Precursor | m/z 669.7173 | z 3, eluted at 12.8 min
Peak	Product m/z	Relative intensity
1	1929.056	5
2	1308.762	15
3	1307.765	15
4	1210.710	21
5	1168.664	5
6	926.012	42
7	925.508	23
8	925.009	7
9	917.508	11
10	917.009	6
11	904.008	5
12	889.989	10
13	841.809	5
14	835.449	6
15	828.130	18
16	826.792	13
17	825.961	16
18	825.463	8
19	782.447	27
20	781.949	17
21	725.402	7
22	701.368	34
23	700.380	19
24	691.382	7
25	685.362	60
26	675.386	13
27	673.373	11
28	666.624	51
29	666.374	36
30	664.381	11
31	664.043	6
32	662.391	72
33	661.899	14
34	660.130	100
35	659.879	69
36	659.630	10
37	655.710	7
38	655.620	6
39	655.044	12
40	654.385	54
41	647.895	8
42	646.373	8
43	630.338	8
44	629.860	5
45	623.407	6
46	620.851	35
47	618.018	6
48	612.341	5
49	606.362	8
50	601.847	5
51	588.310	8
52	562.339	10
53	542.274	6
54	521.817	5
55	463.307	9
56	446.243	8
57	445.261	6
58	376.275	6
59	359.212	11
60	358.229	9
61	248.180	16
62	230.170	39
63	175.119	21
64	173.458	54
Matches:
* [+229.1629]-QSPSAPPAK[+229.1629]PPSTQR: firm, 99%
Mods: a TMT 6/10/11-plex tag on the N-terminus and a TMT 6/10/11-plex tag on K9; Formula: C82[13C]8H149N23[15N]2O26; Cleavages seen: 8 of 14; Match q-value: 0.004; Protein match: A-kinase anchor protein 4 (AKAP4, Q5JQC9); Position in protein: 189-203; Organism: Homo sapiens; Termini: one end was not made by the enzyme
Ions assigned: 175.119 y1, 230.170 whole tag, 358.229 b1, 445.261 b2, 521.817 y7²⁺, 588.310 y5, 623.407 int. PPAK[+229.1629], 654.385 y10²⁺, 661.899 b9²⁺, 664.043 prec-NH3³⁺, 664.381 prec-NH3³⁺ 13C, 685.362 y6, 700.380 b5, 781.949 y13²⁺, 782.447 y13²⁺ 13C, 825.463 y14²⁺, 917.009 b14²⁺, 917.508 b14²⁺ 13C, 1210.710 y9, 1307.765 y10, 1308.762 y10 13C

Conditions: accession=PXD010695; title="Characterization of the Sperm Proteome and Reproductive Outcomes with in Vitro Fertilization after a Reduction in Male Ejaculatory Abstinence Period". Source organism: Homo sapiens. Conditions of this sample: material: sperm from semen; clinical group: normal. Proteins were cut into peptides with trypsin. The measurements used Orbitrap Fusion as the mass spectrometer and HCD for fragmentation.